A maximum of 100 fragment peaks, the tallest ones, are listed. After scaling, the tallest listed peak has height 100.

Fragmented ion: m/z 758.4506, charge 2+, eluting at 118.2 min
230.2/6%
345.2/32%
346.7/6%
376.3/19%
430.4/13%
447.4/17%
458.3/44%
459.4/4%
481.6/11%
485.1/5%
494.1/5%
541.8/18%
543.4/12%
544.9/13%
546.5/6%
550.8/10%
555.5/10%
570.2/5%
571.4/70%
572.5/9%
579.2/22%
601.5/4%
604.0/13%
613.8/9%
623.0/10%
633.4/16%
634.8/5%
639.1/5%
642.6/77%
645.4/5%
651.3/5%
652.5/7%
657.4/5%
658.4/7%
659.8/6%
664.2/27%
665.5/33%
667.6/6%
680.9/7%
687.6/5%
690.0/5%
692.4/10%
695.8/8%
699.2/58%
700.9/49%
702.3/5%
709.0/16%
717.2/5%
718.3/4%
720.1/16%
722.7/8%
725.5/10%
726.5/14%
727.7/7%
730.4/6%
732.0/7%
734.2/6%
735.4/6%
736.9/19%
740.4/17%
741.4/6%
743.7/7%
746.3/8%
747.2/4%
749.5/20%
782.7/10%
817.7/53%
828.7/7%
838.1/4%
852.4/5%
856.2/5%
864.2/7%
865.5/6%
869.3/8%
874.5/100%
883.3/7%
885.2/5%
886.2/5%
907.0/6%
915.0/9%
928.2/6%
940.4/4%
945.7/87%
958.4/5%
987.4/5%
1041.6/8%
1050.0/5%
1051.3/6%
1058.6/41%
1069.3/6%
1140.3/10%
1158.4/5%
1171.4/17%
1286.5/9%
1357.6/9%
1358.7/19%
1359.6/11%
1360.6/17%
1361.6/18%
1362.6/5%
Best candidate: (tmt)-DLLAGPSWAK(tmt)
Chance of being right: 99%
Alternative assignments: nothing close
Mods: a TMT 6/10/11-plex tag on the N-terminus and a TMT 6/10/11-plex tag on K10
Molecular formula: C65[13C]8H116N14[15N]2O18
Mass error: +0.3 ppm
Backbone bonds with an ion: 8 of 9
Organism: Homo sapiens
Measured neutral mass: 1514.887 Da
Residues whose order the peaks leave open: P6-S7
Fragment assignments: 376.3 = y1 +K(tmt); 447.4 = y2 +A; 633.4 = y3 +W; 817.7 = y5 +PS; 874.5 = y6 +G; 945.7 = y7 +A; 1058.6 = y8 +L; 345.2 = b1 +(tmt)-D; 458.3 = b2 +L; 571.4 = b3 +L; 642.6 = b4 +A; 865.5 = b7-18; 543.4 = a3; 430.4 = a2 or y2-17; 1041.6 = y8-17 or a8; 749.5 = precursor-18^2; 459.4 = b2 13C; 572.5 = b3 13C

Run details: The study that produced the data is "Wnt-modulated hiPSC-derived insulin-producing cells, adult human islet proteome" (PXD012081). The sample is from Homo sapiens. Recorded for this sample: run type: fraction series; material: hiPSC-derived pancreatic endocrine cells and adult pancreatic islets (mixed in TMT pool); extract: basic pH reversed-phase peptide fraction. The protein sample was treated with trypsin for digestion. Acquired on Orbitrap Fusion with CID. Fragment tolerance: 0.5 m/z.